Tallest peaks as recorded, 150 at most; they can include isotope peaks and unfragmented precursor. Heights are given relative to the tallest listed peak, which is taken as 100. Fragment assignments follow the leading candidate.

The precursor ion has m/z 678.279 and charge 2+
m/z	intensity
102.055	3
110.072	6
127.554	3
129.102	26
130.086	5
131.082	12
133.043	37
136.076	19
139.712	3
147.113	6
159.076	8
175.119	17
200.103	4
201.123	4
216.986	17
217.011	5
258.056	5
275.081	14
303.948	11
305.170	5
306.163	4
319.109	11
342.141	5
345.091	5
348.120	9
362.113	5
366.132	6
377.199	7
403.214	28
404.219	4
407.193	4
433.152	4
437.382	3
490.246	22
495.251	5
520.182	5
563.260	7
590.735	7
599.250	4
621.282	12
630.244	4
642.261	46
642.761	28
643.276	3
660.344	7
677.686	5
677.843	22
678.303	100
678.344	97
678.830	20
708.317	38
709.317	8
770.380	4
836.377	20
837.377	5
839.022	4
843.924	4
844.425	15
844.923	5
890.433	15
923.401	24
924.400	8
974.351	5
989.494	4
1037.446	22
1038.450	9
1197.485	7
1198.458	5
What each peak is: {"175.119": "y1", "306.163": "y2", "403.214": "y3", "490.246": "y4", "621.282": "y5", "708.317": "y6", "836.377": "y7", "923.401": "y8", "1037.446": "y9", "1197.485": "y10", "599.250": "y10^2", "159.076": "b2", "319.109": "b3", "433.152": "b4", "520.182": "b5", "590.735": "y10-NH3^2", "630.244": "b6-H2O", "131.082": "a2", "275.081": "int C(cam)N", "362.113": "int C(cam)NS", "133.043": "imm. C(cam)", "404.219": "y3 M+1", "709.317": "y6 M+1", "837.377": "y7 M+1", "924.400": "y8 M+1", "1038.450": "y9 M+1"}
Plausible peptides:
1. SAC(cam)NSQSMSPMR (secure, 99%)
Modifications: carbamidomethylation on C3 | Theoretical neutral mass: 1354.5428 Da | Matched intensity: 38% | Bond coverage: 10 of 11 | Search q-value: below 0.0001 | Protein match: Growth factor receptor-bound protein 14 (Grb14, Q9JLM9) | Position in protein: 356-367 | Taxon: Mus musculus

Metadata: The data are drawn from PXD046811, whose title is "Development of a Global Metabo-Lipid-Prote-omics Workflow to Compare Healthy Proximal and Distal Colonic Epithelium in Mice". The sample material stems from Mus musculus. Recorded for this sample: genotype: wild type; health: healthy. Protease used: trypsin. Instrument: Q Exactive HF-X; fragmentation: HCD.